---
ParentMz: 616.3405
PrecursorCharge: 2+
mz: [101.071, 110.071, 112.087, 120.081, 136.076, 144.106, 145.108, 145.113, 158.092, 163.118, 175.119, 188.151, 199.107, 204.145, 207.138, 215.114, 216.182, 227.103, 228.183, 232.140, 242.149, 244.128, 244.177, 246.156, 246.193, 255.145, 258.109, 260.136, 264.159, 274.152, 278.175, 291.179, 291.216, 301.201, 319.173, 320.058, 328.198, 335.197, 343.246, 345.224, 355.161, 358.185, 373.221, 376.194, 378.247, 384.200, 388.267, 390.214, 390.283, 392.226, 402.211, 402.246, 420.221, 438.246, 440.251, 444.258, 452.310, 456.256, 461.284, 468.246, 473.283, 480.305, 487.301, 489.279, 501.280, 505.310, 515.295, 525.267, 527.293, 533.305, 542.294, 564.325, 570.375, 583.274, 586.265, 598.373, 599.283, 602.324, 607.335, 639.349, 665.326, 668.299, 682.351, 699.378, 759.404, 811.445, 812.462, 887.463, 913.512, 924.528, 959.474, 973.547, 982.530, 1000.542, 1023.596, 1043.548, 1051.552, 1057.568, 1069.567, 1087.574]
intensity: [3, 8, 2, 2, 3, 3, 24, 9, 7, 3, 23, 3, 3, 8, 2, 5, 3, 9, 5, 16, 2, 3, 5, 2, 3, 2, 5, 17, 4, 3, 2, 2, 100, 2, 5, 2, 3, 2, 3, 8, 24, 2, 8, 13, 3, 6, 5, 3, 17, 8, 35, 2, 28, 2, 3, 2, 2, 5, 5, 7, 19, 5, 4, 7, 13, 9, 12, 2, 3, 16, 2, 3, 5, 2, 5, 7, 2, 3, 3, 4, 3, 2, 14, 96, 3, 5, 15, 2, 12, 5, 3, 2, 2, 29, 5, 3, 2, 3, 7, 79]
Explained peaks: 175.119: y1 +R, 345.224: y3 +LG, 473.283: y4 +Q, 602.324: y5 +E, 699.378: y6 +P, 812.462: y7 +I, 913.512: y8 +T, 232.140: b1 +(+144.10)-S, 319.173: b2 +S, 420.221: b3 +T, 533.305: b4 +I, 759.404: b6 +PE, 887.463: b7 +Q, 1000.542: b8 +L, 1057.568: b9 +G, 158.092: y1-NH3, 215.114: y2-NH3, 328.198: y3-NH3, 456.256: y4-NH3, 682.351: y6-NH3, 402.211: b3-H2O, 515.295: b4-H2O, 982.530: b8-H2O, 204.145: a1, 291.179: a2, 392.226: a3, 505.310: a4, 607.335: prec-H2O²⁺, 199.107: internal PE-CO, 227.103: internal PE, 242.149: internal QL, 258.109: internal EQ, 355.161: internal PEQ, 468.246: internal IPEQ, 525.267: internal PEQLG, 101.071: Q immonium, 112.087: R-NH3 immonium, 145.108: intact tag
Interpretation: (+144.10)-SSTIPEQLGR (prob. 0.99)
Chemical formula: C49[13C]3H90N15[15N]O18
Precursor mass error: -2.1 ppm
Backbone bonds with an ion: 9 of 9
Species: Mus musculus
Observed mass: 1230.666 Da

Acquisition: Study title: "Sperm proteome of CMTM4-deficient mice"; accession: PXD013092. The sample under study is from Mus musculus. The sample: material: sperm; itraq mix: Cmtm4 knockout and wild type. The peptides come from proteins digested with trypsin. The mass spectrometer was Q Exactive.